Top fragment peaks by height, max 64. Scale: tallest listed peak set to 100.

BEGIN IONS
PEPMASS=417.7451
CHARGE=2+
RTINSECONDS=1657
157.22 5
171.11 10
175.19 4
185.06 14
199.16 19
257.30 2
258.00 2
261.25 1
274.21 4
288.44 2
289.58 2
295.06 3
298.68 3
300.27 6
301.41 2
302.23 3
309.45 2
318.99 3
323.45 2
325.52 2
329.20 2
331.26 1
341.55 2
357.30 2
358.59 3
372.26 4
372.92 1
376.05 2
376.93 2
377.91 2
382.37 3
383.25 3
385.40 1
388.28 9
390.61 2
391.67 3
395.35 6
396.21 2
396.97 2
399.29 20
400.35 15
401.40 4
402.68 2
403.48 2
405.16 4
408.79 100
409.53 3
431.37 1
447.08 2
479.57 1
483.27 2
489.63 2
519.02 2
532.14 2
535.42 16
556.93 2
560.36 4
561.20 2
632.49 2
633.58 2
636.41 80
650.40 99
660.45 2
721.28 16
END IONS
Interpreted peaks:
175.19: y1
274.21: y2
388.28: y3
535.42: y4
636.41: y5
199.16: b2
300.27: b3
660.45: b6
157.22: y1-H2O
257.30: y2-NH3
171.11: a2
408.79: p-H2O(2+)
ID: VVTFNVR
Conf.: firm, 99%
Mods: none; Theoretical neutral mass: 833.4759 Da; Mass error: -0.3 ppm; Share of listed intensity explained: 49%; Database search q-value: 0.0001; Measured neutral mass: 833.476 Da; Order taken from the database: none

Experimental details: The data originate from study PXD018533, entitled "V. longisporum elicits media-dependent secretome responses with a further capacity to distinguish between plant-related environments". Sample species: Verticillium longisporum. Digestion of the proteins employed trypsin. Fragmentation was carried out by CID, with LTQ Orbitrap Velos as the instrument. Fragment m/z values are accurate only to about 0.5.